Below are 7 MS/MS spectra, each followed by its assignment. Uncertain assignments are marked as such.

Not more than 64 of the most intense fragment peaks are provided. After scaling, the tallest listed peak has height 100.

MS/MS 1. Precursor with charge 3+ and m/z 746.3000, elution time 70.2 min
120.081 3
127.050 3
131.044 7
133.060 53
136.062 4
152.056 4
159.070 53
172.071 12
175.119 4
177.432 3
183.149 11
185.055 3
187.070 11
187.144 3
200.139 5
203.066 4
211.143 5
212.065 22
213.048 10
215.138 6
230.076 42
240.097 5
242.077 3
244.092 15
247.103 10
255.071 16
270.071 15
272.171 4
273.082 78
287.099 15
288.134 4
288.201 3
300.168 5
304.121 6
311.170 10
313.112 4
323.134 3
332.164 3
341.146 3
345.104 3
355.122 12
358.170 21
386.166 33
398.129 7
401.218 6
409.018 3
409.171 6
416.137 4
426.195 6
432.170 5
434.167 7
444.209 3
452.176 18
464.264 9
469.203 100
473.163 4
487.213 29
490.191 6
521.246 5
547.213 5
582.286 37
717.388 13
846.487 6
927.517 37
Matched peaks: y1 = 133.060, y2 = 247.103, y3 = 304.121, y5 = 490.191, y6 = 547.213, b2 = 273.082, b3 = 386.166, b4 = 487.213, y2-NH3 = 230.076, y3-NH3 = 287.099, y4-NH3 = 416.137, y5-NH3 = 473.163, b2-H2O = 255.071, b4-H2O = 469.203, b5-H2O = 582.286, a1 = 131.044, a3 = 358.170, internal GN = 172.071, internal SD-H2O = 185.055, internal GE = 187.070, internal LT-CO = 187.144, internal SD = 203.066, internal LT = 215.138, internal DQ = 244.092, internal WT = 288.134, internal LW = 300.168, internal DDGG = 345.104, internal TLW = 401.218, internal TSDQ = 432.170
Suggested sequence: [+43.0058]-DNLTLWTSDQQDDDGGEGNN - 0.40; alternatively other - 0.60
Measured neutral mass: 2235.878 Da

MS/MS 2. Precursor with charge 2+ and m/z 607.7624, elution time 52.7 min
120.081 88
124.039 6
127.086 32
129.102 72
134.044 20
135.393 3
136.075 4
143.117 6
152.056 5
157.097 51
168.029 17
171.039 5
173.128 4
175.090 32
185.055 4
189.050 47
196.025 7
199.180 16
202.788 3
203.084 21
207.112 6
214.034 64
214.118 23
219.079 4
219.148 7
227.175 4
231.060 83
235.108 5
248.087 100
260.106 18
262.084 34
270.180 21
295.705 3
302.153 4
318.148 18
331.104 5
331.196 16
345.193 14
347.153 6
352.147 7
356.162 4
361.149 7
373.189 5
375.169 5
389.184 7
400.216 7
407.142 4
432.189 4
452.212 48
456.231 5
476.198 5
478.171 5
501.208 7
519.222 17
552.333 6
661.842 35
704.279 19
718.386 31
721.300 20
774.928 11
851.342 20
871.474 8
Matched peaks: y1 = 134.044, y2 = 248.087, y3 = 347.153, b2 = 203.084, b3 = 260.106, b4 = 373.189, b7 = 721.300, y2-NH3 = 231.060, b8-NH3 = 851.342, a2 = 175.090, a4 = 345.193, internal MGI = 302.153, internal GIM[+15.9949] = 318.148, internal IM[+15.9949]N = 375.169, internal GIM[+15.9949]N = 432.189, imm F = 120.081
Suggested sequence: AMGIM[+15.9949]NSFVND - 0.98
Calculated mass: 1213.5107 Da | Precursor mass error: -0.4 ppm | Measured neutral mass: 1213.510 Da

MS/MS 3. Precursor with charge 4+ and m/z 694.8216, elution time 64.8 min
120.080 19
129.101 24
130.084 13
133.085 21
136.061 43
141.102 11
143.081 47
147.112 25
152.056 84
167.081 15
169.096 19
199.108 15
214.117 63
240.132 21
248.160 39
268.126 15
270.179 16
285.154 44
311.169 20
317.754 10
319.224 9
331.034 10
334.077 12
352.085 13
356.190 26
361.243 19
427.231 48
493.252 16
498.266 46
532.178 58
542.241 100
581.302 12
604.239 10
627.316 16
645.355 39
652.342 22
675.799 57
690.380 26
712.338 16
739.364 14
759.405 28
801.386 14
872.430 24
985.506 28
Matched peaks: y1 = 147.112, y2 = 248.160, y3 = 361.243, b2 = 143.081, b3 = 214.117, b4 = 285.154, b5 = 356.190, b6 = 427.231, b7 = 498.266, b10 = 801.386, b11 = 872.430, b12 = 985.506, y1-H2O = 129.101, y1-NH3 = 130.084, b9-H2O = 652.342, internal AAP = 240.132
Suggested sequence: AAAAAAAATMALAAPSS[+79.9663]PTPES[+79.9663]PTM[+15.9949]LTK isolated at M+1 - 0.25; alternatively AAAAAAAATMALAAPSSPT[+79.9663]PES[+79.9663]PTM[+15.9949]LTK isolated at M+1 - 0.15; alternatively AAAAAAAATMALAAPS[+79.9663]S[+79.9663]PTPESPTM[+15.9949]LTK isolated at M+1 - 0.15; alternatively AAAAAAAATMALAAPSS[+79.9663]PT[+79.9663]PESPTM[+15.9949]LTK isolated at M+1 - 0.10; alternatively other - 0.35
The site of the modification is ambiguous.
Measured neutral mass: 2775.257 Da (M+1 peak)

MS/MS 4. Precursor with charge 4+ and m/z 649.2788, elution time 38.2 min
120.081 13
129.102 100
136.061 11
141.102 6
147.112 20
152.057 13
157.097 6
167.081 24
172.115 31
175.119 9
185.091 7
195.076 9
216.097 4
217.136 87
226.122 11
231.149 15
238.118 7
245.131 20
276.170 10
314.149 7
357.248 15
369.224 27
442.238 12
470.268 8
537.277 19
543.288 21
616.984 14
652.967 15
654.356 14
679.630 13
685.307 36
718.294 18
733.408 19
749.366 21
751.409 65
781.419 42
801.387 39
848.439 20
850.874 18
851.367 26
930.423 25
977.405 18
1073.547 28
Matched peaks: y1 = 147.112, y3 = 357.248, y7 = 733.408, y8 = 848.439, y10 = 1073.547, y10 2+ = 537.277, b2 = 276.170, b6 = 654.356, y1-H2O = 129.102, imm F = 120.081
Suggested sequence: KFPSPPHS[+79.9663]S[+79.9663]N[+0.9840]GHSPQDTSTSPIK - 0.75; alternatively other - 0.25
Measured neutral mass: 2593.086 Da

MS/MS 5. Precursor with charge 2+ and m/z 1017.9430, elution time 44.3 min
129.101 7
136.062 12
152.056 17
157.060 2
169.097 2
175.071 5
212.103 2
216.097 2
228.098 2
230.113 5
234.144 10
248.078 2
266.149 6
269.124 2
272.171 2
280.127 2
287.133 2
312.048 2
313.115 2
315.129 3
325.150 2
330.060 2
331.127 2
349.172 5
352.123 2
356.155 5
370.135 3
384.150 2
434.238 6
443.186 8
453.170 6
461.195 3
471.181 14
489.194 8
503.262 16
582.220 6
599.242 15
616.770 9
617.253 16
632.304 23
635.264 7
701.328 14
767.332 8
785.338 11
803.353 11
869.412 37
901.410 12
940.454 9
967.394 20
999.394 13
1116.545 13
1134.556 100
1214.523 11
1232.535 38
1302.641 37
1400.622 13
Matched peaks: y2 = 234.144, y3 = 349.172, y5 = 632.304, y8 = 967.394, y11 = 1232.535, y11 2+ = 616.770, y13 = 1400.622, b2 = 175.071, b7 = 635.264, b9 = 803.353, y1-H2O = 129.101, y6-H3PO4 = 701.328, y8-H3PO4 = 869.412, y9-H3PO4 = 940.454, y11-H3PO4 = 1134.556, y11-H2O = 1214.523, y13-H3PO4 = 1302.641, b2-H2O = 157.060, b4-H2O = 331.127, b6-H2O = 489.194, b7-H2O = 617.253, b9-H2O = 785.338, internal PA = 169.097, internal TQ-H2O = 212.103, internal TQ = 230.113, internal PAP = 266.149, internal GTQ-H2O = 269.124, internal GTQ = 287.133, internal PAPPA = 434.238
Suggested sequence: SSSSGTQPAPPAPAS[+79.9663]PWDSK - 0.90
Calculated mass: 2033.8732 Da | Precursor mass error: -0.8 ppm | Organism: Homo sapiens | Measured neutral mass: 2033.871 Da

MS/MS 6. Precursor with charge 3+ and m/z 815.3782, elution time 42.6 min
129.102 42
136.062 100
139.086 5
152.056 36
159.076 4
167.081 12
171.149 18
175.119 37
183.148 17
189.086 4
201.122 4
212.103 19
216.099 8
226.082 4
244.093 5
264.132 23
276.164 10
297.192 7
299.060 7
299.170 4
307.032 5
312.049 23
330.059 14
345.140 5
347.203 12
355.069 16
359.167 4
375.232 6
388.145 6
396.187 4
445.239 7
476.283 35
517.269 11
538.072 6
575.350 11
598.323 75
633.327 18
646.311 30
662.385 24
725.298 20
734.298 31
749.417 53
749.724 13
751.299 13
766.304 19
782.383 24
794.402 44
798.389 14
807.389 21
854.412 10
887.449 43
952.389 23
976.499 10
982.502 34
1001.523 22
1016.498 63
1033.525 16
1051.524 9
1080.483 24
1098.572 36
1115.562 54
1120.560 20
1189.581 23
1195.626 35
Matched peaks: y1 = 175.119, y2 = 276.164, y3 = 347.203, y6 = 646.311, y9 = 1001.523, y10 = 1098.572, y11 = 1195.626, y11 2+ = 598.323, b3 = 359.167, b8 = 952.389, b9 = 1080.483, b8-H3PO4 = 854.412, b9-H3PO4 = 982.502, internal QAV = 299.170
Suggested sequence: RSDS[+79.9663]QQAVKS[+79.9663]PPLLESPDATR isolated at M+2 - 0.85; alternatively RS[+79.9663]DSQQAVKS[+79.9663]PPLLESPDATR isolated at M+2 - 0.05
The site of the modification is ambiguous.
Calculated mass: 2441.0989 Da | Organism: Homo sapiens | Measured neutral mass: 2443.113 Da (M+2 peak)

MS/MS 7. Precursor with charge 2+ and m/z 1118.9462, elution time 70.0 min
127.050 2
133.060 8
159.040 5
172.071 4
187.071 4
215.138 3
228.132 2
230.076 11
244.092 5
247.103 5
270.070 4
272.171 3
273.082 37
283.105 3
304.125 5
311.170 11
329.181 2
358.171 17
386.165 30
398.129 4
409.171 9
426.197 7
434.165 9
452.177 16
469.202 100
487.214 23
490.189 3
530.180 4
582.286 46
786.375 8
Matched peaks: y1 = 133.060, y2 = 247.103, y3 = 304.125, y5 = 490.189, b1 = 159.040, b2 = 273.082, b3 = 386.165, b4 = 487.214, b6 = 786.375, y2-NH3 = 230.076, y6-NH3 = 530.180, b4-H2O = 469.202, b5-H2O = 582.286, a3 = 358.171, internal GN = 172.071, internal GE = 187.071, internal LT = 215.138, internal NL = 228.132, internal DQ = 244.092, internal NLT-H2O = 311.170, internal NLT = 329.181
Suggested sequence: [+43.0058]-DNLTLWTSDQQDDDGGEGNN - 0.40; alternatively other - 0.60
Measured neutral mass: 2235.878 Da

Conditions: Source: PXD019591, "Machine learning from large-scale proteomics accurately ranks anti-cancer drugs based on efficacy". Sample origin: Homo sapiens. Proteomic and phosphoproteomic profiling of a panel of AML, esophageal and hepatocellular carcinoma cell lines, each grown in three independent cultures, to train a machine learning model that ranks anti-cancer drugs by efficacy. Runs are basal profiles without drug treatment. Proteolytic enzyme: trypsin. Spectra from Q Exactive Plus.